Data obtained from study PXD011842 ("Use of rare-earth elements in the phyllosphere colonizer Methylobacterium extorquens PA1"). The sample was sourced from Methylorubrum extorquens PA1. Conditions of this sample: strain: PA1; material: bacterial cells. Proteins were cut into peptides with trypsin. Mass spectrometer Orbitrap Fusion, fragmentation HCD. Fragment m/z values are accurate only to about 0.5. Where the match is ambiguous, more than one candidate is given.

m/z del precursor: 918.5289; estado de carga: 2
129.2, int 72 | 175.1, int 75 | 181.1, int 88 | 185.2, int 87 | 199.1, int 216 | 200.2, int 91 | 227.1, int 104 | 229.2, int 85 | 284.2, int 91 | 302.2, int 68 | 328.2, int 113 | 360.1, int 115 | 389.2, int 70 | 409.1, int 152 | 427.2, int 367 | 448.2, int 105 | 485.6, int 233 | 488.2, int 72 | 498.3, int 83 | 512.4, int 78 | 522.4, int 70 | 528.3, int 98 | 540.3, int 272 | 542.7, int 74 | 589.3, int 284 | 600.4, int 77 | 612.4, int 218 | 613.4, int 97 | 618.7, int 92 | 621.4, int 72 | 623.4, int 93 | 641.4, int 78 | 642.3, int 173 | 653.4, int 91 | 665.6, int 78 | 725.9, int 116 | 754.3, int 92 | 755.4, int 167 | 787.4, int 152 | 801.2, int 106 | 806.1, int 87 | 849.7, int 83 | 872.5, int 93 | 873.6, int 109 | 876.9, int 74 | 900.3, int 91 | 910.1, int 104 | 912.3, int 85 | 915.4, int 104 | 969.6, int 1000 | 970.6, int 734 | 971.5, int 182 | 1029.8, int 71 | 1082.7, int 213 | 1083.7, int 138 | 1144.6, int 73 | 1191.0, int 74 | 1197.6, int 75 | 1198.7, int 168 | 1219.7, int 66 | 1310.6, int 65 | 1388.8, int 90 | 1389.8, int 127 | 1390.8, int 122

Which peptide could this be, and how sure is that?
LITPTLDLPPADTVLTR - 99%

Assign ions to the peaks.
  969.6 y9
  970.6 y9 13C
  589.3 y5
  485.6 y9++
  199.1 a2
  1082.7 y10
  1083.7 y10 13C
  328.2 b3
  227.1 b2
  872.5 y8
  754.3 b7
  498.3 a5
  175.1 y1
  1197.6 y11
  488.2 y4
  621.4 b6-H2O
  389.2 y3
  1219.7 a12
  1310.6 y12